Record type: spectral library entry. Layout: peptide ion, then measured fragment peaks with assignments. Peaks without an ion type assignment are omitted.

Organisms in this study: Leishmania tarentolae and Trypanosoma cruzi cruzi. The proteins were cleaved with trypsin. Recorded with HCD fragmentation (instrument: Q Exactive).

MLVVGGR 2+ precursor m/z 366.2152
600.383=12 [y6]
487.299=65 [y5]
470.275=2 [y5-NH3]
388.230=45 [y4]
371.203=4 [y4-NH3]
344.200=4 [b3]
289.162=23 [y3]
272.135=8 [y3-NH3]
245.132=34 [b2]
217.137=100 [a2]
215.115=2 [y2-NH3]
213.160=3 [internal LV]
199.144=3 [internal VV]
185.165=6 [internal LV-CO]
175.119=9 [y1]
171.149=7 [internal VV-CO]
158.092=5 [y1-NH3]
112.087=3 [imm R-NH3]
104.053=46 [imm M]
86.097=15 [imm L/I]
72.081=20 [imm V]
ID confidence: 99%